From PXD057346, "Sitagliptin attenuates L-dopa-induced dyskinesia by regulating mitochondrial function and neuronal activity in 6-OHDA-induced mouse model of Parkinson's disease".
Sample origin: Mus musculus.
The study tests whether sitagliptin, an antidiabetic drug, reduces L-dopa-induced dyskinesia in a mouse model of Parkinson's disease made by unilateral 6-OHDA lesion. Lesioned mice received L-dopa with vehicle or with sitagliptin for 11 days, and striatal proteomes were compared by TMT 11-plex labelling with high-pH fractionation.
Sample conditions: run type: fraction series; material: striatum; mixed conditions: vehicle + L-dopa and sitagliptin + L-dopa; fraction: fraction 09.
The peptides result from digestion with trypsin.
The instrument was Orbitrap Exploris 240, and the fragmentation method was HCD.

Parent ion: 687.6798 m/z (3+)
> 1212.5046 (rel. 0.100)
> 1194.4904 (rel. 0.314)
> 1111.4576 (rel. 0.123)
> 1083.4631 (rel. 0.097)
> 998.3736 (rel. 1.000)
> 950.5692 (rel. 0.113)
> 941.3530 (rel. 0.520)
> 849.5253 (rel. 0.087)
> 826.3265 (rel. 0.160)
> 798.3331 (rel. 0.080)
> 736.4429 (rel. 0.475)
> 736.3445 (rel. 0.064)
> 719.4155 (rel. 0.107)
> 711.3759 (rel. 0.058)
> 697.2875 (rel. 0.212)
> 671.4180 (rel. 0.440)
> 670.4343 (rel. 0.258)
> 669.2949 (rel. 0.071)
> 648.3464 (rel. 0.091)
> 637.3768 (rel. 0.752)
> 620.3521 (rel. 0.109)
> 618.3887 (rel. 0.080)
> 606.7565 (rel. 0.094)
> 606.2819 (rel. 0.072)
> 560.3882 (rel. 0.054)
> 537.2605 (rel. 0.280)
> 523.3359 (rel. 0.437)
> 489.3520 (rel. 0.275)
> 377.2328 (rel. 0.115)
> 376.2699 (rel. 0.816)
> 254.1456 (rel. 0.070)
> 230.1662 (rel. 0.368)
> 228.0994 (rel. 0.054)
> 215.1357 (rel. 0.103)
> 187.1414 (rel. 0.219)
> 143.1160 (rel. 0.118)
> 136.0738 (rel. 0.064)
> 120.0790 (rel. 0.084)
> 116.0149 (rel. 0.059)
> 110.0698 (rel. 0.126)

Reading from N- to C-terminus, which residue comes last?
Lysine, written K.

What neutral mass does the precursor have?
Subtract 1.00728 from the m/z and multiply the result by 3: 2060.018 Da.

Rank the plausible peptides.
  (tmt)-FC(cam)C(cam)EDGITIVNFK(tmt): confident

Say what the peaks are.
y1 376.2699
y2 523.3359
y3 637.3768
y4 736.4429
y5 849.5253
y6 950.5692
b1 377.2328
b2 537.2605
b3 697.2875
b4 826.3265
b5 941.3530
b6 998.3736
b7 1111.4576
b8 1212.5046
y3-NH3 620.3521
y4-NH3 719.4155
b8-H2O 1194.4904
a3 669.2949
a4 798.3331
a7 1083.4631
int IT-CO 187.1414
int IT 215.1357
F immonium 120.0790
tag ion 230.1662

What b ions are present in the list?
b1, b2, b3, b4, b5, b6, b7 and b8.

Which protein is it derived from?
NACHT and WD repeat domain-containing protein 2 (Nwd2, Q6P5U7), residues 1473 to 1485.